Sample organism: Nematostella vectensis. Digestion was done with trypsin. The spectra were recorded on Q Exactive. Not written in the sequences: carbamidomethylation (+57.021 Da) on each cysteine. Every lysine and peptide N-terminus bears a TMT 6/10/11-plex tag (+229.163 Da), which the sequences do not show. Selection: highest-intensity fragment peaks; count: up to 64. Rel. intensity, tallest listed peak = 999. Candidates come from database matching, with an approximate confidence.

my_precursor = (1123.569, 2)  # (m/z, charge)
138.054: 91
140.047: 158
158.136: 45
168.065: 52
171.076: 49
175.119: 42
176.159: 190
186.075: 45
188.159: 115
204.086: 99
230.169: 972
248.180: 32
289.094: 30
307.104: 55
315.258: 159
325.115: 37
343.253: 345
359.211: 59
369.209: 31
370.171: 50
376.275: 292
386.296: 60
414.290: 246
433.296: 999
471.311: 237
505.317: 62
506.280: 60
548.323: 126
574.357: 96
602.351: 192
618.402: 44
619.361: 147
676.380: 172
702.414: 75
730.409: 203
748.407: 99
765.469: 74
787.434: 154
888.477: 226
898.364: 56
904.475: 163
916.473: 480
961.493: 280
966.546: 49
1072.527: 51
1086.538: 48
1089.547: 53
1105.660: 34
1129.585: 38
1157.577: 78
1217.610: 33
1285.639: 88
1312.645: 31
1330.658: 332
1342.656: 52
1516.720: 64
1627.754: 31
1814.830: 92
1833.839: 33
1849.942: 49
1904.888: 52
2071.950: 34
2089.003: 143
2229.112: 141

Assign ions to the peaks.
y1 = 376.275 | y2 = 433.296 | y3 = 548.323 | y4 = 619.361 | y5 = 676.380 | y7 = 904.475 | y8 = 961.493 | y9 = 1089.547 | y11 = 1217.610 | y12 = 1330.658 | y14 = 1516.720 | b1 = 343.253 | b2 = 414.290 | b3 = 471.311 | b4 = 602.351 | b5 = 730.409 | b6 = 787.434 | b7 = 916.473 | b9 = 1086.538 | b10 = 1157.577 | b11 = 1285.639 | b12 = 1342.656 | y9-NH3 = 1072.527 | y12-H2O = 1312.645 | y17-H2O = 1814.830 | a1 = 315.258 | a2 = 386.296 | a4 = 574.357 | a5 = 702.414 | a7 = 888.477 | a10 = 1129.585 | internal-P[+15.9949]G = 171.076 | internal-P[+15.9949]GAQ = 370.171 | intact tag = 230.169

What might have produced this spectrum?
LAGMQGEP[+15.9949]GAQGPMGADGK (confidence 99%)